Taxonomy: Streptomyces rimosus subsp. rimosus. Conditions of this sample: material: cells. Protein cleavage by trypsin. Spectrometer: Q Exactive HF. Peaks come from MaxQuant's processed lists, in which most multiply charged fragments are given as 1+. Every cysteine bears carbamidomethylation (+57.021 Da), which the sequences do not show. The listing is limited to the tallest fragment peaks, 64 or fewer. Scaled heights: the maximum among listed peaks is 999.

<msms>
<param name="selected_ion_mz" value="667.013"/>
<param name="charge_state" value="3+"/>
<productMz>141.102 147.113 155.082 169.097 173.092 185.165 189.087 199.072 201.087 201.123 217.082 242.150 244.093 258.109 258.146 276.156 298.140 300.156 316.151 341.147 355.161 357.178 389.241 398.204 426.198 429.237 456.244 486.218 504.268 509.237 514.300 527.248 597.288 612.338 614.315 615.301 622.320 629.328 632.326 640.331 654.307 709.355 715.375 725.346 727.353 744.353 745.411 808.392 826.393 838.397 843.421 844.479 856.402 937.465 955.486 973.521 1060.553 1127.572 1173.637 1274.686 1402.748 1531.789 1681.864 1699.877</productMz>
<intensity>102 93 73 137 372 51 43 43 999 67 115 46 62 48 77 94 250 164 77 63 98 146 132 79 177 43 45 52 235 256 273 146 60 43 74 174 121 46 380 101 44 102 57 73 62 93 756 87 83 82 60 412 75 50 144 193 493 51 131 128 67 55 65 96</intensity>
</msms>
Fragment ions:
147.113,y1
276.156,y2
389.241,y3
504.268,y4
632.326,y5
745.411,y6
844.479,y7
973.521,y8
1060.553,y9
1173.637,y10
1274.686,y11
1402.748,y13
1531.789,y14
1699.877,y16
201.087,b2
300.156,b3
597.288,b6
654.307,b7
725.346,b8
826.393,b9
258.146,y2-18
614.315,y5-18
615.301,y5-17
629.328,y11-17^2+
1681.864,y16-18
955.486,y18-18^2+
808.392,b9-18
173.092,a2
141.102,internal PA-28
169.097,internal PA
189.087,internal SE-28
199.072,internal SE-18
201.123,internal LS
217.082,internal SE
242.150,internal IQ
244.093,internal QD
258.109,internal AEG
298.140,internal PAE
316.151,internal SEV
355.161,internal PAEG
357.178,internal IQD
426.198,internal PAEGA
429.237,internal LSEV
456.244,internal VIQD
486.218,internal QDLE
527.248,internal PAEGAT
Proposed peptide: AEVPAEGATLSEVIQDLEK - 99%
Modifications: none
Elemental formula: C86H143N21O33
Calculated mass: 1998.0157 Da
Share of listed intensity explained: 81%
Bonds covered: 16 of 18
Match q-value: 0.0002
Species: Streptomyces rimosus
Precursor neutral mass: 1998.017 Da